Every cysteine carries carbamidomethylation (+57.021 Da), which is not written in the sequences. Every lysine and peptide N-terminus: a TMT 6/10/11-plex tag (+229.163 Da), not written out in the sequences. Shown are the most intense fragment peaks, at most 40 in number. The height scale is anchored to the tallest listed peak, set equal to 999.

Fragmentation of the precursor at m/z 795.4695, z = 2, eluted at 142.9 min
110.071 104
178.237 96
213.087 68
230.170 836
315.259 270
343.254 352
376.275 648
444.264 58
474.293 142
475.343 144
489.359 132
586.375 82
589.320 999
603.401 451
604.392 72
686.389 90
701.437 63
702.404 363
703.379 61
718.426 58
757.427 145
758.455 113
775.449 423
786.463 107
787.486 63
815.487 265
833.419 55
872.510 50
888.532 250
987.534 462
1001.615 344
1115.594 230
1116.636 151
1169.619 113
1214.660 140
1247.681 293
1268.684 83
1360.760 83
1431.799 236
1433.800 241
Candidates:
1) IMDLLGDQVK, 99%
Explained intensity: 79%
Protein match: Amine oxidase (MAOB, A0ABI7VS46)
Species: Felis catus
Peak labels:
110.071 104 ?
178.237 96 ?
213.087 68 ?
230.170 836 cleaved tag
315.259 270 a1
343.254 352 b1
376.275 648 y1
444.264 58 ?
474.293 142 b2
475.343 144 y2
489.359 132 ?
586.375 82 y3-NH3
589.320 999 b3
603.401 451 y3
604.392 72 ?
686.389 90 ?
701.437 63 ?
702.404 363 b4
703.379 61 ?
718.426 58 y4
757.427 145 ?
758.455 113 ?
775.449 423 y5
786.463 107 p-H2O++
787.486 63 ?
815.487 265 b5
833.419 55 ?
872.510 50 b6
888.532 250 y6
987.534 462 b7
1001.615 344 y7
1115.594 230 b8
1116.636 151 y8
1169.619 113 ?
1214.660 140 b9
1247.681 293 y9
1268.684 83 ?
1360.760 83 ?
1431.799 236 ?
1433.800 241 ?

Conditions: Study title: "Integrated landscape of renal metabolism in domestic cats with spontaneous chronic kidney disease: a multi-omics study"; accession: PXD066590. The sample under study is from Felis catus. Protease used: trypsin. The instrument in this experiment was Orbitrap Fusion Lumos.